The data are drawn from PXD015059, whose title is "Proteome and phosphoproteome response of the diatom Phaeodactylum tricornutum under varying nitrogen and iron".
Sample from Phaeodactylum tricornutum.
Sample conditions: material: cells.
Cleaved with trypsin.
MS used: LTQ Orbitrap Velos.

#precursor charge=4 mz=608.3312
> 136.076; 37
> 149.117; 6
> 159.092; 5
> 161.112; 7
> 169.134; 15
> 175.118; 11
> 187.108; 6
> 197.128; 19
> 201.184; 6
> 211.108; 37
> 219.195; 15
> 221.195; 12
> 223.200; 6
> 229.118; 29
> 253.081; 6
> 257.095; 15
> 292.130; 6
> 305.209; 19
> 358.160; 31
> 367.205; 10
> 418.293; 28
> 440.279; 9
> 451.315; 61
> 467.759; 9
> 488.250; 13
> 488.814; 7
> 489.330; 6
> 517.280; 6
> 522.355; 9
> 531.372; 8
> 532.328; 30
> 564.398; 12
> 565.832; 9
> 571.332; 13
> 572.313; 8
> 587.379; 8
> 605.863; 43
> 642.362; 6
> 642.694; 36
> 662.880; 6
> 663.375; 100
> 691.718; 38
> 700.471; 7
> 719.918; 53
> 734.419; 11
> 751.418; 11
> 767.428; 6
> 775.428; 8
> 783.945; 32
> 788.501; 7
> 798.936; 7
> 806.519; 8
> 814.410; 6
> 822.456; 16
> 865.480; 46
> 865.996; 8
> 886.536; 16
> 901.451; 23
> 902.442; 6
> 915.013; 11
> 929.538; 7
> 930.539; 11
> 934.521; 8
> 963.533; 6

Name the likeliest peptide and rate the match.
{"[+42.0106]-SVEFPVYQIDFSAVAAGK[+304.2054]R": "99%"}

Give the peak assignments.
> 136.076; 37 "imm(Y)"
> 149.117; 6 "unassigned"
> 159.092; 5 "unassigned"
> 161.112; 7 "unassigned"
> 169.134; 15 "internal-PV-28"
> 175.118; 11 "y1"
> 187.108; 6 "unassigned"
> 197.128; 19 "internal-PV"
> 201.184; 6 "unassigned"
> 211.108; 37 "b2-18"
> 219.195; 15 "unassigned"
> 221.195; 12 "unassigned"
> 223.200; 6 "unassigned"
> 229.118; 29 "b2"
> 253.081; 6 "unassigned"
> 257.095; 15 "unassigned"
> 292.130; 6 "internal-YQ"
> 305.209; 19 "unassigned"
> 358.160; 31 "b3"
> 367.205; 10 "unassigned"
> 418.293; 28 "unassigned"
> 440.279; 9 "unassigned"
> 451.315; 61 "unassigned"
> 467.759; 9 "unassigned"
> 488.250; 13 "internal-PVYQ"
> 488.814; 7 "y7^2"
> 489.330; 6 "unassigned"
> 517.280; 6 "unassigned"
> 522.355; 9 "unassigned"
> 531.372; 8 "unassigned"
> 532.328; 30 "y8^2"
> 564.398; 12 "unassigned"
> 565.832; 9 "unassigned"
> 571.332; 13 "unassigned"
> 572.313; 8 "unassigned"
> 587.379; 8 "unassigned"
> 605.863; 43 "y9^2"
> 642.362; 6 "unassigned"
> 642.694; 36 "y15^3"
> 662.880; 6 "unassigned"
> 663.375; 100 "y10^2"
> 691.718; 38 "y16^3"
> 700.471; 7 "unassigned"
> 719.918; 53 "y11^2"
> 734.419; 11 "unassigned"
> 751.418; 11 "unassigned"
> 767.428; 6 "unassigned"
> 775.428; 8 "y12-17^2"
> 783.945; 32 "y12^2"
> 788.501; 7 "unassigned"
> 798.936; 7 "unassigned"
> 806.519; 8 "y5"
> 814.410; 6 "unassigned"
> 822.456; 16 "unassigned"
> 865.480; 46 "y13^2"
> 865.996; 8 "unassigned"
> 886.536; 16 "unassigned"
> 901.451; 23 "unassigned"
> 902.442; 6 "unassigned"
> 915.013; 11 "y14^2"
> 929.538; 7 "unassigned"
> 930.539; 11 "unassigned"
> 934.521; 8 "unassigned"
> 963.533; 6 "y15^2"

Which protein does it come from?
Uncharacterized protein (PTTT1_LOCUS40353, A0A8J9SFC1), residues 2 to 20.

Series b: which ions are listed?
b2 and b3.

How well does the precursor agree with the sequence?
Using the theoretical m/z of 608.3297, one obtains an error of +2.4 ppm.

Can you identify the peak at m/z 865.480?
The signal at m/z 865.480 is annotated y13^2: the last 13 residues (YQIDFSAVAAGKR), charge 2+.